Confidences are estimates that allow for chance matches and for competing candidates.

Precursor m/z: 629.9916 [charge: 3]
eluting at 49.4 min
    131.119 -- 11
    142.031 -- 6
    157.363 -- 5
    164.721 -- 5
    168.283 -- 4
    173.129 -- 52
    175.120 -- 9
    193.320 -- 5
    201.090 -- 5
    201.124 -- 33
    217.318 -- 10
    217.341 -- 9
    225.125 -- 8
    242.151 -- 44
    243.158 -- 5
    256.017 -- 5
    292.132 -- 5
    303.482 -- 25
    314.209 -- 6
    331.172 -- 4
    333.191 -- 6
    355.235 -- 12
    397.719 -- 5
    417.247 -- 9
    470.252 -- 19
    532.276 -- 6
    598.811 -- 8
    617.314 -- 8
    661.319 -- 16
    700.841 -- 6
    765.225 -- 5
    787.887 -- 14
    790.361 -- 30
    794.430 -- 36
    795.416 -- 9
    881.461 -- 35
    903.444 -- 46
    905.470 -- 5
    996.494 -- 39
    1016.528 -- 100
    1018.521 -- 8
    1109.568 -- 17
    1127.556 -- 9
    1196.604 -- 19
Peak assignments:
y1 +R: 175.120
y3 +AS: 333.191
y4 +H: 470.252
y7 +PQV: 794.430
y7++: 397.719
y8 +S: 881.461
y9 +D: 996.494
y10 +L: 1109.568
y11 +S: 1196.604
y11++: 598.811
y13++ +GF: 700.841
y15++ +SS: 787.887
b2 +SL: 201.124
b3 +L: 314.209
a2: 173.129
internal-SGF: 292.132
Peptide: SLLSSGFSLDSPQVHASR
Certainty: firm, 99%
Mods: none
Formula: C81H130N24O28
Precursor mass error: +2.3 ppm
Intensity explained: 42%
Bonds covered: 11 of 17
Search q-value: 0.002
Taxon: Drosophila melanogaster
Measured neutral mass: 1886.953 Da
Termini: one end was not made by the enzyme

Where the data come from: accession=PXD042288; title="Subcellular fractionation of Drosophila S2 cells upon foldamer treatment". The origin of the sample is Drosophila melanogaster. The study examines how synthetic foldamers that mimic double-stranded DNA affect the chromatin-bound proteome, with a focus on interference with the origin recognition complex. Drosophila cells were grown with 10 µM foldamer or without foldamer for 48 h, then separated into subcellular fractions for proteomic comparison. Cells were separated with a subcellular protein fractionation kit with an adapted MNase step, then digested by iST with SP3. Peptides were run on nanoLC C18 with a 50-min gradient and DDA on a Q Exactive HF or Orbitrap Exploris 480. Experimental condition: material: cultured cells; medium: Schneider's Drosophila medium; time: 48 h. Protease for the digest: trypsin. Which instrument and fragmentation? Q Exactive HF and HCD.